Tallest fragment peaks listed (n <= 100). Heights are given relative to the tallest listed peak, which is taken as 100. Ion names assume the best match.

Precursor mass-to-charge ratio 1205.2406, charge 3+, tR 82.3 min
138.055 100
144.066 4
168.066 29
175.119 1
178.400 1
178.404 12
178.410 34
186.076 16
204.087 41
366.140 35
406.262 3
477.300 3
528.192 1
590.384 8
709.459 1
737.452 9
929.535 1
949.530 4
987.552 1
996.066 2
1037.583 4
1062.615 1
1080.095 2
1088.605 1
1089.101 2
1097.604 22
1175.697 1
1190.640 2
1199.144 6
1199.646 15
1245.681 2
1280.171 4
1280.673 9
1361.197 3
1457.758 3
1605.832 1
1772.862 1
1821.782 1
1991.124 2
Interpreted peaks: HexNAc fragment at 138.055 | HexNAc fragment at 144.066 | HexNAc-2H2O at 168.066 | y1 at 175.119 | HexNAc-H2O at 186.076 | HexNAc at 204.087 | HexHexNAc at 366.140 | b1 at 406.262 | b2 at 477.300 | Hex2HexNAc at 528.192 | b3 at 590.384 | a4 at 709.459 | b4 at 737.452 | b6 at 949.530 | Y0^2 at 996.066 | b7 at 1062.615 | Y1^2 at 1097.604 | b8 at 1175.697 | Y2^2 at 1199.144 | Y2^2 M+1 at 1199.646 | Y3^2 at 1280.171 | Y3^2 M+1 at 1280.673 | Y4^2 at 1361.197 | Y0 at 1991.124
Proposed peptide: (tmtpro)-TALFPDLLAQGN(HexNAc4Hex5)ASLR
Estimated confidence: 90%
Modified residues: a TMTpro tag on the N-terminus and an N-glycan of composition HexNAc4Hex5 on N12
Chemical formula: C145[13C]7H250N26[15N]2O71
Calculated monoisotopic mass: 3612.6988 Da
Mass error: +0.3 ppm
Organism: Homo sapiens
Precursor neutral mass: 3612.700 Da

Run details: Source species: Homo sapiens. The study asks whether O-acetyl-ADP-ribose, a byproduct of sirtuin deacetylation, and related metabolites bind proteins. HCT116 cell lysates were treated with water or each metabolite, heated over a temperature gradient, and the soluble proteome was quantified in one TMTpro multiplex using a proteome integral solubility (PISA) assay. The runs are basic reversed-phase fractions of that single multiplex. Sample details: strain: HCT116; material: cell lysate; extract: soluble fraction after 48-58 °C heat gradient; multiplexed treatments: water control, O-acetyl-ADP-ribose, ADP-ribose, nicotinamide, NAD, AMP (1 mM each). The proteins underwent trypsin digestion. Instrument = Orbitrap Fusion Lumos; fragmentation = HCD.